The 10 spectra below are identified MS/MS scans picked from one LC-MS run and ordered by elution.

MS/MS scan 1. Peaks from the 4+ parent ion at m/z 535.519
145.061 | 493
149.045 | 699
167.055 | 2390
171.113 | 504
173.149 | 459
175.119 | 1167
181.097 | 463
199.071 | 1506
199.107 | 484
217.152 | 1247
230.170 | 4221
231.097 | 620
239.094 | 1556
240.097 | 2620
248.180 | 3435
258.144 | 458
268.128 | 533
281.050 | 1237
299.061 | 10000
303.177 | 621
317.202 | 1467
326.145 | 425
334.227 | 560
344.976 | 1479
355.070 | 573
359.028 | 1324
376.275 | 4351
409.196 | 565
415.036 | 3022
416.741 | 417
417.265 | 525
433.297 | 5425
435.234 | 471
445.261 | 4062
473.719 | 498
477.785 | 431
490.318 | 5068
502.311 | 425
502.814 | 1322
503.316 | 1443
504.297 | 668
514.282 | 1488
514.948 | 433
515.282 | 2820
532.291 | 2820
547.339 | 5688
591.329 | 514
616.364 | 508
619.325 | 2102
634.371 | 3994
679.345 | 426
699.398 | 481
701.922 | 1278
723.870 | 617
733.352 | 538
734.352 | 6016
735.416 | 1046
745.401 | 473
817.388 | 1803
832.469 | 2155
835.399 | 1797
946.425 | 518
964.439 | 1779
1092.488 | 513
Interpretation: [TMT6plex]-SQSSDTEQQSPTSGGGK[TMT6plex]
Estimated probability: 0.99
Elemental formula: C80[13C]8H145N23[15N]2O36; Protein match: Eukaryotic translation initiation factor 4B (EIF4B, P23588); Location: 495-511; Organism: Homo sapiens; Order taken from the database: Q8-S10
Explained peaks: 376.275 (y1), 433.297 (y2), 217.152 (y2^2), 490.318 (y3), 547.339 (y4), 634.371 (y5), 735.416 (y6), 832.469 (y7), 416.741 (y7^2), 317.202 (b1), 445.261 (b2), 532.291 (b3), 619.325 (b4), 734.352 (b5), 835.399 (b6), 964.439 (b7), 616.364 (y5-H2O), 515.282 (y9-H2O^2), 514.282 (b3-H2O), 817.388 (b6-H2O), 946.425 (b7-H2O), 417.265 (a2), 504.297 (a3), 591.329 (a4), 145.061 (int. SG), 171.113 (int. PT-CO), 181.097 (int. PT-H2O), 199.107 (int. PT), 231.097 (int. TE), 230.170 (tag ion)

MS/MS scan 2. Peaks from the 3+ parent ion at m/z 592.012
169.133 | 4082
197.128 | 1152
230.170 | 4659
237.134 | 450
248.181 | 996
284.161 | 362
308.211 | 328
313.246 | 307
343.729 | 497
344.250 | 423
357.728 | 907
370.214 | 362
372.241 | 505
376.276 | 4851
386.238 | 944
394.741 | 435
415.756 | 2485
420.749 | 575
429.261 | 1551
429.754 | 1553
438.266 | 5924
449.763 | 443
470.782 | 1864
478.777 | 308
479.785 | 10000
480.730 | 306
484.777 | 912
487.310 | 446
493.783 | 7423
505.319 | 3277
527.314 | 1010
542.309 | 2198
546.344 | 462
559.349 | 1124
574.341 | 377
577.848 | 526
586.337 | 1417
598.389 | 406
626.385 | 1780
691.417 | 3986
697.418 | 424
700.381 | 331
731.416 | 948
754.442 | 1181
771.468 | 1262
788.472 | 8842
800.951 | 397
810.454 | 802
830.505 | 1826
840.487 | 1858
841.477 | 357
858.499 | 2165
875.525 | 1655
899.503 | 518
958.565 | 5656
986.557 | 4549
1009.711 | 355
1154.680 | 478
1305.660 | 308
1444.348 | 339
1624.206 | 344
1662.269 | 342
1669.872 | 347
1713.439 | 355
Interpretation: [TMT6plex]-RTGVAGSQPVSEK[TMT6plex]
Estimated probability: 0.99
Elemental formula: C70[13C]8H134N20[15N]2O24; Protein match: Vesicle transport protein USE1 (USE1, Q9NZ43); Location: 140-152; Organism: Homo sapiens; Order taken from the database: R1-A5, V10-S11
Explained peaks: 376.276 (y1), 505.319 (y2), 691.417 (y4), 788.472 (y5), 394.741 (y5^2), 357.728 (b5^2), 771.468 (b6), 386.238 (b6^2), 858.499 (b7), 429.754 (b7^2), 986.557 (b8), 493.783 (b8^2), 542.309 (b9^2), 487.310 (y2-H2O), 574.341 (y3-H2O), 899.503 (y6-NH3), 449.763 (y6-H2O^2), 527.314 (b3-NH3), 626.385 (b4-NH3), 697.418 (b5-NH3), 754.442 (b6-NH3), 840.487 (b7-H2O), 841.477 (b7-NH3), 420.749 (b7-H2O^2), 484.777 (b8-H2O^2), 830.505 (a7), 958.565 (a8), 586.337 (precursor-NH3^3), 169.133 (int. PV-CO), 197.128 (int. PV), 284.161 (int. PVS), 230.170 (tag ion)

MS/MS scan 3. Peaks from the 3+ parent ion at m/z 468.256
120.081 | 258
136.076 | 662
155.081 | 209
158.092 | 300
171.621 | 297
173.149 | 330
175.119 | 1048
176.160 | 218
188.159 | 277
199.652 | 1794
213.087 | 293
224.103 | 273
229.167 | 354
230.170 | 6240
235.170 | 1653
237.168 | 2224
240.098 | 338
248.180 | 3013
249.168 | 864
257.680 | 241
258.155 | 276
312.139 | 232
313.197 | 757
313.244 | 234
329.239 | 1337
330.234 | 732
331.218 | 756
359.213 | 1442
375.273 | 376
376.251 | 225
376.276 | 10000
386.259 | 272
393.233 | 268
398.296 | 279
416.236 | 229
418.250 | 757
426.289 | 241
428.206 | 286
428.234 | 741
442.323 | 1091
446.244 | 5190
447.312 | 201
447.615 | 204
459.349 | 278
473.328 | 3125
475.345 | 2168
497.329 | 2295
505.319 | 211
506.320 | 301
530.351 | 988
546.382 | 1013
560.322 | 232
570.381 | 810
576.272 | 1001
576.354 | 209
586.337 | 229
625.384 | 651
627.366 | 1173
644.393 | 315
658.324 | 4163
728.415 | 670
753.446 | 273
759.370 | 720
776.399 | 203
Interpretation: [TMT6plex]-ESPDTNGPK[TMT6plex]
Estimated probability: 0.99
Elemental formula: C54[13C]8H101N13[15N]2O21; Protein match: A-kinase anchor protein 12 (AKAP12, Q02952); Location: 1726-1734; Organism: Homo sapiens; Order taken from the database: P3-D4
Explained peaks: 376.276 (y1), 473.328 (y2), 237.168 (y2^2), 530.351 (y3), 644.393 (y4), 359.213 (b1), 446.244 (b2), 658.324 (b4), 759.370 (b5), 627.366 (y4-NH3), 728.415 (y5-NH3), 428.234 (b2-H2O), 331.218 (a1), 418.250 (a2), 155.081 (int. GP), 213.087 (int. PD), 230.170 (tag ion)

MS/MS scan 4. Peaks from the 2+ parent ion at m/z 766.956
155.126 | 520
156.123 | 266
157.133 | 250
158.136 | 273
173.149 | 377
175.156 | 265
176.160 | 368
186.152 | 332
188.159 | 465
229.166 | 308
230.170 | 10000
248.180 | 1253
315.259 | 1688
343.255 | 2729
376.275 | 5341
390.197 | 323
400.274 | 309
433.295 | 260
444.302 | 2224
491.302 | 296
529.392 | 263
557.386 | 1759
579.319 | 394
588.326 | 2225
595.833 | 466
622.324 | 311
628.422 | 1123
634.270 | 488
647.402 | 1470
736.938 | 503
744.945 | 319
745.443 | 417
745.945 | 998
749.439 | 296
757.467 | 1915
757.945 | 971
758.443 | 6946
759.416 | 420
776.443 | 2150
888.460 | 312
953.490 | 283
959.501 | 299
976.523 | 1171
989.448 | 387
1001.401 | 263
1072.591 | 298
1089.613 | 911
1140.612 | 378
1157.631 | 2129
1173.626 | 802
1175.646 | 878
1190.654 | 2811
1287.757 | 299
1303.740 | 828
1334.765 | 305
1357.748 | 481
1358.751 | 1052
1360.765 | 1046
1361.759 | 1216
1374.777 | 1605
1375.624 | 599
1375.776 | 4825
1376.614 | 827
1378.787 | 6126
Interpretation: [TMT6plex]-LTIAEERDK[TMT6plex]
Estimated probability: 0.99
Elemental formula: C61[13C]8H119N15[15N]2O21; Order taken from the database: none
Explained peaks: 376.275 (y1), 491.302 (y2), 647.402 (y3), 776.443 (y4), 976.523 (y6), 1089.613 (y7), 1190.654 (y8), 595.833 (y8^2), 343.255 (b1), 444.302 (b2), 557.386 (b3), 628.422 (b4), 757.467 (b5), 1157.631 (b8), 579.319 (b8^2), 759.416 (y4-NH3), 888.460 (y5-NH3), 959.501 (y6-NH3), 1072.591 (y7-NH3), 1173.626 (y8-NH3), 1140.612 (b8-NH3), 315.259 (a1), 529.392 (a3), 757.945 (precursor-H2O^2), 758.443 (precursor-NH3^2), 230.170 (tag ion)

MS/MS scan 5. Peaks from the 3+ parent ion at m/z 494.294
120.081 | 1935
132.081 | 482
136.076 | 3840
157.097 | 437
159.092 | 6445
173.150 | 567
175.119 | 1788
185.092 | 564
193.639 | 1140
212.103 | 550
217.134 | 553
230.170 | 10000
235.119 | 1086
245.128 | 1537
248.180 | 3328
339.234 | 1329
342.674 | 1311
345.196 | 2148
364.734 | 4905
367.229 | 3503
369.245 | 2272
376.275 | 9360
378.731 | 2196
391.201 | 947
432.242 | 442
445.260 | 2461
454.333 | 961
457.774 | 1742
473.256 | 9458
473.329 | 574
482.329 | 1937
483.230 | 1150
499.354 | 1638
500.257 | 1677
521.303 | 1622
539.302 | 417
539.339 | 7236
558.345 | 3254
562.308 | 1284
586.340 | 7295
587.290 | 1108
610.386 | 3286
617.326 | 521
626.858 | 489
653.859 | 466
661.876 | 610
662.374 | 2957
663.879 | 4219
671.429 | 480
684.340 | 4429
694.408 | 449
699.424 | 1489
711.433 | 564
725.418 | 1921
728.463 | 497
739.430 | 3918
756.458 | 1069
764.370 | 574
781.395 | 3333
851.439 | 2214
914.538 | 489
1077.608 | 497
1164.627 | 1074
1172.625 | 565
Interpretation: [TMT6plex]-RLQEWYK[TMT6plex]
Estimated probability: 0.99
Elemental formula: C64[13C]8H111N15[15N]2O16; Order taken from the database: Q3-E4
Explained peaks: 376.275 (y1), 539.339 (y2), 725.418 (y3), 193.639 (b1^2), 499.354 (b2), 756.458 (b4), 378.731 (b4^2), 539.302 (y6-H2O^2), 482.329 (b2-NH3), 610.386 (b3-NH3), 739.430 (b4-NH3), 728.463 (a4), 136.076 (immonium Y), 159.092 (immonium W), 230.170 (tag ion)

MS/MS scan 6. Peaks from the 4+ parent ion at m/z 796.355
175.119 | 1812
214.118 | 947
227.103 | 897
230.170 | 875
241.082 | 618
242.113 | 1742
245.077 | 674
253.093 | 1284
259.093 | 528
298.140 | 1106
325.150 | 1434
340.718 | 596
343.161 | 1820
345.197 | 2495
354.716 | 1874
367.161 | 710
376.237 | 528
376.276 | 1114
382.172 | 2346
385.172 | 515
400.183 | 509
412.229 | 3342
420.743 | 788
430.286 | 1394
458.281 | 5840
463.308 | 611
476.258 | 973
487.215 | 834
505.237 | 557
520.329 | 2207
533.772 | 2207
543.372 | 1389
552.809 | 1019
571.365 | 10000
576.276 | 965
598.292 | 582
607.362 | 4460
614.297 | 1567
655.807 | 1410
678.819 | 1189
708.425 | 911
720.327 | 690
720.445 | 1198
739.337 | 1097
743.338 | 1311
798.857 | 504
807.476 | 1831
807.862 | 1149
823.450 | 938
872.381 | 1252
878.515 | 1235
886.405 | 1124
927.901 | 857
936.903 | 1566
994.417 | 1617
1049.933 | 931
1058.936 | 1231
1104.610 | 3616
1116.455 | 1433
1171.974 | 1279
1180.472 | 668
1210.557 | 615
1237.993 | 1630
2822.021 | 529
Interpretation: [TMT6plex]-DLIHDQDEDEEEEEGQRFYAGGSER
Estimated probability: 0.99
Elemental formula: C129[13C]4H197N36[15N]O54; Protein match: NSFL1 cofactor p47 (NSFL1C, Q9UNZ2); Location: 77-101; Organism: Homo sapiens; Order taken from the database: G15-R17, G21-E24
Explained peaks: 175.119 (y1), 505.237 (y5), 576.276 (y6), 739.337 (y7), 886.405 (y8), 614.297 (y11^2), 678.819 (y12^2), 743.338 (y13^2), 807.862 (y14^2), 872.381 (y15^2), 936.903 (y16^2), 994.417 (y17^2), 1058.936 (y18^2), 1116.455 (y19^2), 1180.472 (y20^2), 1237.993 (y21^2), 345.197 (b1), 458.281 (b2), 571.365 (b3), 708.425 (b4), 354.716 (b4^2), 823.450 (b5), 412.229 (b5^2), 476.258 (b6^2), 533.772 (b7^2), 598.292 (b8^2), 655.807 (b9^2), 720.327 (b10^2), 1210.557 (y11-NH3), 798.857 (y14-H2O^2), 927.901 (y16-H2O^2), 1049.933 (y18-H2O^2), 1171.974 (y20-NH3^2), 430.286 (a2), 543.372 (a3), 241.082 (int. EE-H2O), 245.077 (int. DE), 253.093 (int. HD), 259.093 (int. EE), 230.170 (tag ion)

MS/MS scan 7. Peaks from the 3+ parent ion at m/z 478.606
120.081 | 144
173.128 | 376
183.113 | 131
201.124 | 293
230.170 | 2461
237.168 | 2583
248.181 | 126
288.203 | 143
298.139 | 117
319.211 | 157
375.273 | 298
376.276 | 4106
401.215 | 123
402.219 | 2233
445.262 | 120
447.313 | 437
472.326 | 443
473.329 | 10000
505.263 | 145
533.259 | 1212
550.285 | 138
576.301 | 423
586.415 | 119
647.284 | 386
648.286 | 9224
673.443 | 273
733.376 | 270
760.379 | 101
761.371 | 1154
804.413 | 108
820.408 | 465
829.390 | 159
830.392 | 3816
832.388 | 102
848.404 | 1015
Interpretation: [TMT6plex]-GDMDISLPK[TMT6plex]
Estimated probability: 0.99
Elemental formula: C57[13C]8H110N12[15N]2O19S; Protein match: Neuroblast differentiation-associated protein AHNAK (AHNAK, Q09666); Location: 4609-4617; Organism: Homo sapiens; Order taken from the database: G1-D2
Explained peaks: 376.276 (y1), 473.329 (y2), 237.168 (y2^2), 586.415 (y3), 673.443 (y4), 402.219 (b2), 533.259 (b3), 648.286 (b4), 761.371 (b5), 848.404 (b6), 830.392 (b6-H2O), 505.263 (a3), 733.376 (a5), 820.408 (a6), 173.128 (int. IS-CO), 183.113 (int. IS-H2O), 201.124 (int. IS), 230.170 (tag ion)

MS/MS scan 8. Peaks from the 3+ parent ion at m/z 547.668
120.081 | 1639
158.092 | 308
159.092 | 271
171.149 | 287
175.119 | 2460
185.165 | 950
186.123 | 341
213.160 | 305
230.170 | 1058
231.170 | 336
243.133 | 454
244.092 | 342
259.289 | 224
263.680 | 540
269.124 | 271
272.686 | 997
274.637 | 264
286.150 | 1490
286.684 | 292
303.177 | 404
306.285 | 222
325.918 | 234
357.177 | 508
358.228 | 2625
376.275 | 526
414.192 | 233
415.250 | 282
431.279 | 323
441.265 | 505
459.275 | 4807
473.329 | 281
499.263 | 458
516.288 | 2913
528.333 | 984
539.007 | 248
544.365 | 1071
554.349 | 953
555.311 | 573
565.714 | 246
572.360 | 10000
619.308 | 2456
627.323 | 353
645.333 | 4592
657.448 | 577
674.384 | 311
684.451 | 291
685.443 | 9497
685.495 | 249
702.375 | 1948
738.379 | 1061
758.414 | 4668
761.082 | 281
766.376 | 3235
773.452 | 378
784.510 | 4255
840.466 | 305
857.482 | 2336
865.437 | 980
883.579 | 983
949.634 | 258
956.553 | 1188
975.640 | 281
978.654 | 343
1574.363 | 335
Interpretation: [TMT6plex]-QTIIVVLENVQR
Estimated probability: 0.99
Elemental formula: C70[13C]4H130N19[15N]O21; Protein match: Apolipoprotein B-100 (APOB, P04114); Location: 2086-2097; Organism: Homo sapiens; Order taken from the database: N9-V10
Explained peaks: 175.119 (y1), 303.177 (y2), 516.288 (y4), 645.333 (y5), 758.414 (y6), 857.482 (y7), 956.553 (y8), 358.228 (b1), 459.275 (b2), 572.360 (b3), 685.443 (b4), 784.510 (b5), 883.579 (b6), 158.092 (y1-NH3), 286.150 (y2-NH3), 499.263 (y4-NH3), 627.323 (y5-H2O), 441.265 (b2-H2O), 554.349 (b3-H2O), 978.654 (b7-H2O), 431.279 (a2), 544.365 (a3), 657.448 (a4), 185.165 (int. IV-CO), 213.160 (int. IV), 243.133 (int. LE), 244.092 (int. EN), 357.177 (int. LEN), 230.170 (tag ion)

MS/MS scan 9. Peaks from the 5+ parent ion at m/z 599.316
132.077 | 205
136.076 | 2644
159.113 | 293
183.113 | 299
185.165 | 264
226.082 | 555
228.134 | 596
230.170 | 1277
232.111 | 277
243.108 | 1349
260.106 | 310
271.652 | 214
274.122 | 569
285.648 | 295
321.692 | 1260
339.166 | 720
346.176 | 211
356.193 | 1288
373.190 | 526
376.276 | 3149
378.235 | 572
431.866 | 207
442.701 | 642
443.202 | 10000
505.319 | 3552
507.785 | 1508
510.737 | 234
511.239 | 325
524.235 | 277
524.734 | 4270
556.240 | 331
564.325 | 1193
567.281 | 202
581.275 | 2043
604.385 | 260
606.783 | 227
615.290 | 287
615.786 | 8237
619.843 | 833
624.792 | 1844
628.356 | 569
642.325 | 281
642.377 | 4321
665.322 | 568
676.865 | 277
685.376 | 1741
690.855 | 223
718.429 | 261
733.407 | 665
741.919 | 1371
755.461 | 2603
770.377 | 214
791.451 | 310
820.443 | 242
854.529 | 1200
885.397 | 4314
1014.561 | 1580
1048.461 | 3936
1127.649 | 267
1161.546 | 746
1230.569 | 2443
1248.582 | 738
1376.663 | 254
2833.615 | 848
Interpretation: [TMT6plex]-M[Oxidation]PC[Carbamidomethyl]AEDYLSVVLNQLC[Carbamidomethyl]VLHEK[TMT6plex]
Estimated probability: 0.90
Elemental formula: C125[13C]8H216N30[15N]2O39S3; Protein match: Albumin (ALB, P02768); Location: 470-490; Organism: Homo sapiens; Order taken from the database: M1-V10
Explained peaks: 376.276 (y1), 505.319 (y2), 642.377 (y3), 321.692 (y3^2), 755.461 (y4), 378.235 (y4^2), 854.529 (y5), 1014.561 (y6), 507.785 (y6^2), 1127.649 (y7), 564.325 (y7^2), 628.356 (y8^2), 685.376 (y9^2), 741.919 (y10^2), 791.451 (y11^2), 619.843 (y8-NH3^2), 676.865 (y9-NH3^2), 733.407 (y10-NH3^2), 885.397 (b6-CH4SO), 1048.461 (b7-CH4SO), 1161.546 (b8-CH4SO), 1248.582 (b9-CH4SO), 356.193 (int. LNQ), 373.190 (int. LC[Carbamidomethyl]V), 136.076 (immonium Y), 230.170 (tag ion)

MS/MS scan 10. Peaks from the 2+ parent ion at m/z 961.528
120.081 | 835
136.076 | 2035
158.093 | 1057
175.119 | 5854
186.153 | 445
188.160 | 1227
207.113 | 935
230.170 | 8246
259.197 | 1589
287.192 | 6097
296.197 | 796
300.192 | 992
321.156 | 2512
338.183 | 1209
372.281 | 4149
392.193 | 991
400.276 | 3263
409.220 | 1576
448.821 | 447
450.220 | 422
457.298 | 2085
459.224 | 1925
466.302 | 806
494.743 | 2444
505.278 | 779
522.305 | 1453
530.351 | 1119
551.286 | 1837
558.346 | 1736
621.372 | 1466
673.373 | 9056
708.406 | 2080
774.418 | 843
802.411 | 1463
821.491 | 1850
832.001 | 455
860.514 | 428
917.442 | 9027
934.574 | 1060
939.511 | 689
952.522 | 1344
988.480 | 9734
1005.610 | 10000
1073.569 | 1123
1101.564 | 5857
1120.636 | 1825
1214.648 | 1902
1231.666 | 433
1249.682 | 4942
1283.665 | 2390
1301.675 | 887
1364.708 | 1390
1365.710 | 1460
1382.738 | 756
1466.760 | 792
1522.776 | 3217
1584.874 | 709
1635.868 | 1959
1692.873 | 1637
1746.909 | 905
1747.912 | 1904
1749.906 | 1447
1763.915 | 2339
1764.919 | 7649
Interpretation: [TMT6plex]-GLGTDEDAIISVLAYR
Estimated probability: 0.99
Elemental formula: C82[13C]4H141N20[15N]O28; Protein match: Annexin A4 (ANXA4, P09525); Location: 29-44; Organism: Homo sapiens; Order taken from the database: none
Explained peaks: 175.119 (y1), 338.183 (y2), 409.220 (y3), 522.305 (y4), 621.372 (y5), 708.406 (y6), 821.491 (y7), 934.574 (y8), 1005.610 (y9), 1120.636 (y10), 1249.682 (y11), 1364.708 (y12), 1522.776 (y14), 1635.868 (y15), 287.192 (b1), 400.276 (b2), 457.298 (b3), 558.346 (b4), 673.373 (b5), 802.411 (b6), 917.442 (b7), 988.480 (b8), 1101.564 (b9), 1214.648 (b10), 1301.675 (b11), 1584.874 (b14), 158.093 (y1-NH3), 321.156 (y2-NH3), 392.193 (y3-NH3), 505.278 (y4-NH3), 1231.666 (y11-H2O), 1283.665 (b11-H2O), 1382.738 (b12-H2O), 259.197 (a1), 372.281 (a2), 530.351 (a4), 774.418 (a6), 1073.569 (a9), 952.522 (precursor-H2O^2), 300.192 (int. ISV), 136.076 (immonium Y), 230.170 (tag ion), 1365.710 (y12 isotope)

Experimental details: In terms of species, the sample is from Homo sapiens. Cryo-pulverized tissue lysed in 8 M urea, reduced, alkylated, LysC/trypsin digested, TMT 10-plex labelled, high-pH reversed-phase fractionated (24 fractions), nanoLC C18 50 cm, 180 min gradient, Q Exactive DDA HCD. Conditions of this sample: material: lung tissue; clinical group: never-smoker lung adenocarcinoma without EGFR or ALK alteration; extract: tryptic peptides, high-pH reversed-phase fraction, global proteome; fraction: 12. Proteolytic enzyme: trypsin. Acquisition: HCD on Q Exactive.